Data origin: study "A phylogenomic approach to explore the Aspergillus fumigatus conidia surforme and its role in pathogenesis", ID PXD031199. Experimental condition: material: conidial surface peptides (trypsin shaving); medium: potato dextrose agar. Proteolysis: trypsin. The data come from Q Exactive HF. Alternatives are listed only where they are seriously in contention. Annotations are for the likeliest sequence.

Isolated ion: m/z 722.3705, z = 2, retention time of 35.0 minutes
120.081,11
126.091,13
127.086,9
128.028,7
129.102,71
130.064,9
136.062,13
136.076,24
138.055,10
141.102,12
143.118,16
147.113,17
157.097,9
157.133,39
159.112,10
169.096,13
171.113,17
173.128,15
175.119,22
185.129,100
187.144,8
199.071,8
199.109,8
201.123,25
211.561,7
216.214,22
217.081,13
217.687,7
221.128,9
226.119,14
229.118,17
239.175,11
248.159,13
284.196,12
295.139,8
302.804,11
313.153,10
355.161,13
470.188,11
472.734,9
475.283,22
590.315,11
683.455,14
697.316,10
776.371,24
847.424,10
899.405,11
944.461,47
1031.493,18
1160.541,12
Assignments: y1+ +K 147.113, y2+ +T 248.159, y5+ +GAV 475.283, y6+ +D 590.315, y8+ +GE 776.371, y9+ +A 847.424, y10+ +P 944.461, y10++ 472.734, y11+ +S 1031.493, y12+ +E 1160.541, b2+ +IA 185.129, b3+ +V 284.196, y1-H2O+ 129.102, a2+ 157.133, internal-PAG 226.119, internal-PAGE 355.161, internal-PAGED 470.188
Hits:
- IAVESPAGEDGAVTK [secure]
Formula: C61H102N16O24 | Monoisotopic mass: 1442.7253 Da | Precursor mass error: +0.8 ppm | Bonds covered: 10 of 14 | Neutral mass: 1442.726 Da